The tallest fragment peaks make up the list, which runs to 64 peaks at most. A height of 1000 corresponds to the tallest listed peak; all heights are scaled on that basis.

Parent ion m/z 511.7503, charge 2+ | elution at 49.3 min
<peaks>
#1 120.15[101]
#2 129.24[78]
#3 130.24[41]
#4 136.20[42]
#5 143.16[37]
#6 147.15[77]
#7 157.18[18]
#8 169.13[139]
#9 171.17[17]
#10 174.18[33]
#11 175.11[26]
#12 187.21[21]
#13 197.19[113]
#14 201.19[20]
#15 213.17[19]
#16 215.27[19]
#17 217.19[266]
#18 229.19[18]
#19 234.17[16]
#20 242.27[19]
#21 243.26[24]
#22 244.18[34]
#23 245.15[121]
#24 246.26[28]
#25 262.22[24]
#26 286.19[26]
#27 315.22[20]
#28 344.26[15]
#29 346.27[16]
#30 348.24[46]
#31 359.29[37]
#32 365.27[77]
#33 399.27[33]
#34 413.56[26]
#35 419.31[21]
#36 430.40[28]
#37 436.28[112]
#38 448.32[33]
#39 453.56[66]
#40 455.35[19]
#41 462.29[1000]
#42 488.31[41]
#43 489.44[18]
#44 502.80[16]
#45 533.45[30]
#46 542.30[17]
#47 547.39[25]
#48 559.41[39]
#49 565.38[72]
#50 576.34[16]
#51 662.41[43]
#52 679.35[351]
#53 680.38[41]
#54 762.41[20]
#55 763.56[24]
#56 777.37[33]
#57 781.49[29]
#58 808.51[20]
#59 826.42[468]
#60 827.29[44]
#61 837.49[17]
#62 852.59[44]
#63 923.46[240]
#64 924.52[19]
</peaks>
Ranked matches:
* VPFNEAW(diox)K 90%
Modifications: dioxidation on W7
Molecular formula: C48H67N11O14
Theoretical neutral mass: 1021.4869 Da
Explained intensity: 67%
Order not shown by the fragments: none
Peak identities: 147.15: y1 | 365.27: y2 | 436.28: y3 | 565.38: y4 | 679.35: y5 | 826.42: y6 | 923.46: y7 | 462.29: y7^2 | 197.19: b2 | 129.24: y1-H2O | 348.24: y2-NH3 | 419.31: y3-NH3 | 547.39: y4-H2O | 662.41: y5-NH3 | 808.51: y6-H2O | 169.13: a2 | 120.15: imm. F | 680.38: y5 13C | 827.29: y6 13C | 924.52: y7 13C

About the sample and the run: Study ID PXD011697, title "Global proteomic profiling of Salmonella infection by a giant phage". Digestion enzyme: trypsin. Spectra from Orbitrap Fusion Lumos. Fragment m/z values are accurate only to about 0.5.